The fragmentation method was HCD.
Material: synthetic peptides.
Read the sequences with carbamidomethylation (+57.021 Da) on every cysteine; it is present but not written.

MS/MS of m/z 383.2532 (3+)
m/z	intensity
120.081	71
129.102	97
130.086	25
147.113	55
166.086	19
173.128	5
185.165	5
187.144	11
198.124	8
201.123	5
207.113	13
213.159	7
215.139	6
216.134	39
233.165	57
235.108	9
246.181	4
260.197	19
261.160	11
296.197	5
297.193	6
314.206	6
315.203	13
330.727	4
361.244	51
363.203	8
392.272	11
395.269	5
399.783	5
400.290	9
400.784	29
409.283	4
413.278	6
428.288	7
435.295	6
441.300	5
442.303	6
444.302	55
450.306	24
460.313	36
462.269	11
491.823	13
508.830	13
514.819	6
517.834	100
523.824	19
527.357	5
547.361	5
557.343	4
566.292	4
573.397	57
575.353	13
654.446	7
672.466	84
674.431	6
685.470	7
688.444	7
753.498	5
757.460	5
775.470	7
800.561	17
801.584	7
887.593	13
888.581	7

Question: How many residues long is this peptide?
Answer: Number of residues: 10.

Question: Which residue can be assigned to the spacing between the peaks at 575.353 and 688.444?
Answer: Peak-to-peak difference 113.091; matches leucine or isoleucine (L/I), residue mass 113.084.

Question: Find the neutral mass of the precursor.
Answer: 1146.738 Da, the result of (m/z minus 1.00728) times 3.

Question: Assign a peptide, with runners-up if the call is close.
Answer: LFSKVLVTIK
Probability correct: 0.99
Other contenders: none in contention

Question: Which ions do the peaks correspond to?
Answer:
120.081,imm. F
129.102,y1-H2O
130.086,y1-NH3
147.113,y1
173.128,internal-VT-CO
185.165,internal-VL-CO
187.144,internal-TI-CO
198.124,internal-SK-H2O
201.123,internal-VT
207.113,internal-FS-CO
213.159,internal-VL
215.139,internal-TI
216.134,internal-SK
233.165,a2
235.108,internal-FS
260.197,y2
261.160,b2
296.197,internal-LVT-H2O
297.193,internal-SKV-H2O
314.206,internal-LVT
315.203,internal-SKV
361.244,y3
363.203,internal-FSK
392.272,y7-NH3++
400.784,y7++
413.278,internal-VLVT
428.288,internal-SKVL
435.295,y8-H2O++
442.303,y4-H2O
444.302,y8++
460.313,y4
462.269,internal-FSKV
508.830,y9-H2O++
517.834,y9++
547.361,a5
557.343,b5-H2O
573.397,y5
575.353,b5
672.466,y6
688.444,b6
800.561,y7
887.593,y8

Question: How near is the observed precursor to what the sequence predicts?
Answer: Compared with the calculated m/z (383.2532), the error amounts to +0.1 ppm.